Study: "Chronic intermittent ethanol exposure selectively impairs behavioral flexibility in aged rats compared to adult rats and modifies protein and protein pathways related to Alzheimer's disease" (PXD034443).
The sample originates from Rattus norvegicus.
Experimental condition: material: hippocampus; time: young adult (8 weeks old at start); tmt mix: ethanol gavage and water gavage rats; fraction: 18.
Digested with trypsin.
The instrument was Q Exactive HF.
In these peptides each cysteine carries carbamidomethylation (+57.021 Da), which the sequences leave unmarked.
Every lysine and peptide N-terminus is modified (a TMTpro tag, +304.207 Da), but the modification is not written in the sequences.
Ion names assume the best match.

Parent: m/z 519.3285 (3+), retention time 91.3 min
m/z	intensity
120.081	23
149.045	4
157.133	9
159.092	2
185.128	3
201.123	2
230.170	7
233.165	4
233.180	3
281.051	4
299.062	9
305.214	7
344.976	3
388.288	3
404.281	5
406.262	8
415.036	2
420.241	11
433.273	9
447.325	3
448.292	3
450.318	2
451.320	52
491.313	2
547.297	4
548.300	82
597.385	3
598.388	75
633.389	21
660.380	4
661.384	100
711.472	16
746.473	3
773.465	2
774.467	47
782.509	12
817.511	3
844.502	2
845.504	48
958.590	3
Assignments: {"b3+": 661.384, "b2+": 548.300, "y2+": 598.388, "y1+": 451.320, "b5+": 845.504, "b4+": 774.467, "imm(F)": 120.081, "a3+": 633.389, "y3+": 711.472, "y4+": 782.509, "b1+": 433.273, "internal LA-CO": 157.133, "intact tag": 305.214, "internal LA": 185.128, "a4+": 746.473, "a5+": 817.511, "b6+": 958.590}
Sequence: QDILAIFK, firm
Mods: only the fixed ones
Theoretical neutral mass: 1554.9631 Da
Error: +0.4 ppm
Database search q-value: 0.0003
Precursor neutral mass: 1554.964 Da
Stretches of unproven order: none